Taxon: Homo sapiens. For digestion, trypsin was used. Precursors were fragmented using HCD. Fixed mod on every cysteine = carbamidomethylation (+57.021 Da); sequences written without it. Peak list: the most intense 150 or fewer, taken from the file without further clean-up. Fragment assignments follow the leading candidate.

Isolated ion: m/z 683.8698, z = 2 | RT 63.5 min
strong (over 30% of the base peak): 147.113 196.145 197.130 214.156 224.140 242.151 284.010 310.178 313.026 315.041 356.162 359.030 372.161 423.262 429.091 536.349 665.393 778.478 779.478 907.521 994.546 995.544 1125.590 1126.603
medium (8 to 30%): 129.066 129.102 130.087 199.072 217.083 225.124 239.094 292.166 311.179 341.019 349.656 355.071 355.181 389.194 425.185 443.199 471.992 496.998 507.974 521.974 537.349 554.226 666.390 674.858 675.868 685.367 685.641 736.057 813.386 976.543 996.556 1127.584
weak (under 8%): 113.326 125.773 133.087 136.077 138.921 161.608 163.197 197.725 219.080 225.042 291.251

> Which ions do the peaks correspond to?
147.113 is y1 +K | 310.178 is y2 +Y | 423.262 is y3 +L | 536.349 is y4 +I | 665.393 is y5 +E | 778.478 is y6 +L | 907.521 is y7 +E | 994.546 is y8 +S | 1125.590 is y9 +M | 242.151 is b2 +QI | 129.102 is y1-H2O | 130.087 is y1-NH3 | 292.166 is y2-H2O | 976.543 is y8-H2O | 224.140 is b2-H2O | 225.124 is b2-NH3 | 355.181 is b3-H2O | 356.162 is b3-NH3 | 443.199 is b4-NH3 | 813.386 is b7-H2O | 214.156 is a2 | 674.858 is parent-H2O++ | 199.072 is SE-H2O internal | 217.083 is SE internal | 219.080 is MS internal | 136.077 is immonium Y | 311.179 is y2 isotope | 537.349 is y4 isotope | 666.390 is y5 isotope | 779.478 is y6 isotope | 995.544 is y8 isotope | 996.556 is y8 2nd isotope | 1126.603 is y9 isotope

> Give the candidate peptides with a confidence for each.
QIMSELEILYK
Confidence: 0.99
Next best: n/a

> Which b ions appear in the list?
b2.

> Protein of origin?
Dual specificity mitogen-activated protein kinase kinase 5 (MAP2K5, Q13163), residues 208 to 218.